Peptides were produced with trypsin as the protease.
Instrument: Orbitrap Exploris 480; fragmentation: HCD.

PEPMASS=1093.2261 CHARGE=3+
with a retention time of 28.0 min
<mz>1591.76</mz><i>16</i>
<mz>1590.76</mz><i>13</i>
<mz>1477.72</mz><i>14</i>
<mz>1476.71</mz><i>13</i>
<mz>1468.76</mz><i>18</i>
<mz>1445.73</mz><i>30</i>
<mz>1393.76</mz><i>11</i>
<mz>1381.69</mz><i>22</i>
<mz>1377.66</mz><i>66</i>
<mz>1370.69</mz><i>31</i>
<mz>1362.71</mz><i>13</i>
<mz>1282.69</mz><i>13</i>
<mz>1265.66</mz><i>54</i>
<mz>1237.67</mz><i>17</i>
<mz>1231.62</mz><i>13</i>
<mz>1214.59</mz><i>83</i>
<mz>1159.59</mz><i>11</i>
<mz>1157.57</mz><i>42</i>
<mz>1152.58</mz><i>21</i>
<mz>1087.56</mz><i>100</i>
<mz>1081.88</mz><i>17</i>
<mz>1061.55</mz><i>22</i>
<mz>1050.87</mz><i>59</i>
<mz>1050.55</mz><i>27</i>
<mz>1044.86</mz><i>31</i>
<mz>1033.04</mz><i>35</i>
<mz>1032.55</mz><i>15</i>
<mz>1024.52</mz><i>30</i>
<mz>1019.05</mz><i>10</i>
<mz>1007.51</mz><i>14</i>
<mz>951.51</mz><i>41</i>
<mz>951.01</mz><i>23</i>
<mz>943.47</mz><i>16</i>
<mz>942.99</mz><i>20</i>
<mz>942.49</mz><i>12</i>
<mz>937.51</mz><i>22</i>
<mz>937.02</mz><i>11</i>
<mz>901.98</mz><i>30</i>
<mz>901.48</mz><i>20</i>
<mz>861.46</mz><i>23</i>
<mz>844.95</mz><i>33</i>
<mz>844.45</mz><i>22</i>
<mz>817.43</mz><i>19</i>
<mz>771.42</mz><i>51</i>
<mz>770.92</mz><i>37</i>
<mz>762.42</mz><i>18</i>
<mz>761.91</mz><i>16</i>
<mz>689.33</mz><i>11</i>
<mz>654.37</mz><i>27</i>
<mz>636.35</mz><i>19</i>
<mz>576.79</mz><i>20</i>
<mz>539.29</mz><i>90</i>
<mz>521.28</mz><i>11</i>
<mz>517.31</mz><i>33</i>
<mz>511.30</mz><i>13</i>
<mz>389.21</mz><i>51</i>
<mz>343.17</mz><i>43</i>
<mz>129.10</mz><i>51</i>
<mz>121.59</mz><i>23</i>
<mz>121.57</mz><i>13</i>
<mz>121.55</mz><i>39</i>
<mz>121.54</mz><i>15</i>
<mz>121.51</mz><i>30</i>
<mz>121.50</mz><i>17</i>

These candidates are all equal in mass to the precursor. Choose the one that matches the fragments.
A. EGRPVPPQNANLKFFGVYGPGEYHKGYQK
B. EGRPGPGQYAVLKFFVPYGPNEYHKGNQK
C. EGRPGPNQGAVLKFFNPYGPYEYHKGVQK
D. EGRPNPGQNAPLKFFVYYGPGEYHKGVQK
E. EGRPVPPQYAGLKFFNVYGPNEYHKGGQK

The answer is EGRPVPPQYAGLKFFNVYGPNEYHKGGQK, option E. b and y ions with a match: 4 for A, 4 for B, 1 for C, 3 for D and 24 for E.

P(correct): 99%
Fragment matches:
y(1)-H2O 129.10
b(3) 343.17
y(4) 389.21
a(5) 511.30
y(5) 517.31
b(5)-H2O 521.28
b(5) 539.29
b(11)(2+) 576.79
b(6) 636.35
y(6) 654.37
y(12)(2+) 689.33
b(14)-H2O(2+) 761.91
b(14)-H2O(2+)+i 762.42
b(14)(2+) 770.92
b(14)(2+)+i 771.42
y(7) 817.43
b(15)(2+) 844.45
b(15)(2+)+i 844.95
b(8) 861.46
b(16)(2+) 901.48
b(16)(2+)+i 901.98
b(17)-NH3(2+) 942.49
b(17)(2+) 951.01
b(17)(2+)+i 951.51
b(9)-NH3 1007.51
b(9) 1024.52
b(18)(2+) 1032.55
precursor-NH3(3+) 1087.56
b(11) 1152.58
y(10) 1157.57
y(11) 1214.59
a(12) 1237.67
b(12) 1265.66
y(12) 1377.66
b(13) 1393.76
y(13) 1476.71
y(13)+i 1477.72
y(14) 1590.76
y(14)+i 1591.76